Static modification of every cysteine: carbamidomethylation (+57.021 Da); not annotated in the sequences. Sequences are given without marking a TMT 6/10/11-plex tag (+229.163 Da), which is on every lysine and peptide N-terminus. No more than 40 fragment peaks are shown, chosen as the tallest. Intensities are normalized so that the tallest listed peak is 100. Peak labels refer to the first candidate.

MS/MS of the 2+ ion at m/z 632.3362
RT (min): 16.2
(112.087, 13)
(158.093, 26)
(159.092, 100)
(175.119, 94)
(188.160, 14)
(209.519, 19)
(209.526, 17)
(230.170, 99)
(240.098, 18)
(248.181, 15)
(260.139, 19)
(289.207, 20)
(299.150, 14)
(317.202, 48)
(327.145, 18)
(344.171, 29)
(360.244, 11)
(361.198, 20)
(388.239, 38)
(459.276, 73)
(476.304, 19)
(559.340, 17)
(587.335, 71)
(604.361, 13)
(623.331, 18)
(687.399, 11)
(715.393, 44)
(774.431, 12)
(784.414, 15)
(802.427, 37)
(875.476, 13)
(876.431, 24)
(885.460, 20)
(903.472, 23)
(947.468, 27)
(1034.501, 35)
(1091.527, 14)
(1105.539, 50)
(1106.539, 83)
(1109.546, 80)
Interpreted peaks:
- 159.092: imm. W
- 230.170: tag ion
- 175.119: y1
- 459.276: b3
- 587.335: b4
- 317.202: b1
- 715.393: b5
- 388.239: b2
- 802.427: b6
- 344.171: y2-NH3
- 947.468: y8
- 158.093: y1-NH3
- 876.431: y7
- 903.472: b7
- 289.207: a1
- 885.460: b7-H2O
- 361.198: y2
- 623.331: prec-H2O++
- 559.340: a4
- 784.414: b6-H2O
- 112.087: imm. R-NH3
- 875.476: a7
- 774.431: a6
- 360.244: a2
- 687.399: a5
Candidates: {"SAAQQSTWR": "99%"}
PTMs: only the fixed ones
Calculated monoisotopic mass: 1262.6570 Da
Protein's organism: Homo sapiens
Order taken from the database: none

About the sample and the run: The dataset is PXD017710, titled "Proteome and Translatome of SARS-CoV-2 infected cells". This sample is of Homo sapiens origin. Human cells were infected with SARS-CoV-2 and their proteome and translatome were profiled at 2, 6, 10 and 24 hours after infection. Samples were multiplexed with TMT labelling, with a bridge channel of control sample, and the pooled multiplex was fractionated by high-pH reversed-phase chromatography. Sample details: run type: fraction series; material: cells; fraction: 4. Peptides were generated by digestion with trypsin. Spectra were acquired by HCD fragmentation; the instrument was Q Exactive HF.